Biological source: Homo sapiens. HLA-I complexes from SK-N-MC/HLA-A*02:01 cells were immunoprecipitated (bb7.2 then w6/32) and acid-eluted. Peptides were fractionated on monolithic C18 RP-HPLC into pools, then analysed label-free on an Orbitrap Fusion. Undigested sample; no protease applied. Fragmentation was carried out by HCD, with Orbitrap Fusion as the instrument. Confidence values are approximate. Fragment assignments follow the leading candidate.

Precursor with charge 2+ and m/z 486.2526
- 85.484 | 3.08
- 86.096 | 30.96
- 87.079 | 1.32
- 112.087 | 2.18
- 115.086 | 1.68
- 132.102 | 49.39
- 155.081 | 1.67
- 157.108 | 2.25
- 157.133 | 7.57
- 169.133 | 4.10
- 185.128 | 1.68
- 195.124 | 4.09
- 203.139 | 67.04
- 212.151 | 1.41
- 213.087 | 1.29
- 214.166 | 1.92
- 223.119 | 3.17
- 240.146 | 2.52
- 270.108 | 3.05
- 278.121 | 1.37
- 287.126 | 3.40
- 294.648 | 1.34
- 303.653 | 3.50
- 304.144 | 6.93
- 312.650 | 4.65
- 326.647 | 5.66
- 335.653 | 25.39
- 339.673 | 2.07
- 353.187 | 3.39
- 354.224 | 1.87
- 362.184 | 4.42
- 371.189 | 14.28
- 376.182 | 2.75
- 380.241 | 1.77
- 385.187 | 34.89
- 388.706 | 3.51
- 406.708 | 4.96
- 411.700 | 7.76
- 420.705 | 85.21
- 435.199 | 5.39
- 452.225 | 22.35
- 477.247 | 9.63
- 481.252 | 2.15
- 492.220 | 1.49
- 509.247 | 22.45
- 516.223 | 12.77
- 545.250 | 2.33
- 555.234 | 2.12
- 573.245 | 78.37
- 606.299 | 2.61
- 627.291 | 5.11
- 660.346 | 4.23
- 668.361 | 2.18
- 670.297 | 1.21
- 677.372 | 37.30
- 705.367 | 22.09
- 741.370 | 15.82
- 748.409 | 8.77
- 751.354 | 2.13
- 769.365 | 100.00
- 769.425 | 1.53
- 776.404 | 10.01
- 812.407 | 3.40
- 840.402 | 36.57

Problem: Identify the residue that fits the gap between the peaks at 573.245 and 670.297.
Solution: A residue mass of 97.053, that of proline (P), matches the observed gap of 97.052.

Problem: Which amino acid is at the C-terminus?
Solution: Leucine or isoleucine (L/I).

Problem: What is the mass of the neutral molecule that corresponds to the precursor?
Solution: 970.491 Da [(m/z − 1.00728) × 2].

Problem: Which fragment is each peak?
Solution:
86.096,imm. L/I
112.087,imm. R-NH3
132.102,y1
155.081,internal GP
185.128,y2-H2O
203.139,y2
213.087,internal PD
240.146,b2-CH4SO
270.108,internal PDG
278.121,b5-H2O²⁺
287.126,b5²⁺
304.144,b2
326.647,b6-H2O²⁺
335.653,b6²⁺
376.182,b7-H2O²⁺
385.187,b7²⁺
411.700,b8-H2O²⁺
420.705,b8²⁺
452.225,b4-CH4SO
477.247,prec-H2O²⁺
509.247,b5-CH4SO
516.223,b4
545.250,a5
555.234,b5-H2O
573.245,b5
606.299,b6-CH4SO
668.361,y7
670.297,b6
705.367,b7-CH4SO
741.370,a7
751.354,b7-H2O
769.365,b7
776.404,b8-CH4SO
812.407,a8
840.402,b8

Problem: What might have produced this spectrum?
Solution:
* RM(ox)PDGPVAL (99%)